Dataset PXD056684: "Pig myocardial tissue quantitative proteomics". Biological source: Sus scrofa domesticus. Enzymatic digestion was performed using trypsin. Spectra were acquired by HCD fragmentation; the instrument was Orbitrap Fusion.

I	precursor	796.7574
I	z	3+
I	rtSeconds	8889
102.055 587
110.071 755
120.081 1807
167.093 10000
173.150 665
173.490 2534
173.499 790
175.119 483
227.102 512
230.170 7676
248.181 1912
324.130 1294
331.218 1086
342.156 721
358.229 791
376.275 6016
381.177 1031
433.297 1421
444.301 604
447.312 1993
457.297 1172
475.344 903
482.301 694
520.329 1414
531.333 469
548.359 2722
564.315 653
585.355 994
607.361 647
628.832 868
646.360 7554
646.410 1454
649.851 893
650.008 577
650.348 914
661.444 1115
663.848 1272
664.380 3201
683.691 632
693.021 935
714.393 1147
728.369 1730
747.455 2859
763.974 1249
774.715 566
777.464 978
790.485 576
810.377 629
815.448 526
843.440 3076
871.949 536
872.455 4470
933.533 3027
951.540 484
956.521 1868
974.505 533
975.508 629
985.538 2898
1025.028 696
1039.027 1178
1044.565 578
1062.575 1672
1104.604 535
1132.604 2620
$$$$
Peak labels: 376.275 -> y1 | 475.344 -> y2 | 646.410 -> y4 | 747.455 -> y5 | 933.533 -> y6 | 1062.575 -> y7 | 628.832 -> y8++ | 331.218 -> b1 | 444.301 -> b2 | 531.333 -> b3 | 646.360 -> b4 | 872.455 -> b6 | 985.538 -> b7 | 1132.604 -> b8 | 663.848 -> b9++ | 728.369 -> b10++ | 1044.565 -> y7-H2O | 227.102 -> internal PE | 324.130 -> internal H[Carbamidomethyl]E | 342.156 -> internal FH[Carbamidomethyl] | 810.377 -> internal PELFH[Carbamidomethyl]E | 102.055 -> E immonium | 110.071 -> H immonium | 120.081 -> F immonium | 230.170 -> whole tag
ID: [TMT6plex]-TLSDPELFH[Carbamidomethyl]EWTGNVK[TMT6plex] 90%
Elemental formula: C103[13C]8H168N24[15N]2O32
Calculated mass: 2387.2527 Da
Error: -1.0 ppm
Bond coverage: 13 of 15
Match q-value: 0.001
Order not shown by the fragments: P5-E6, G13-N14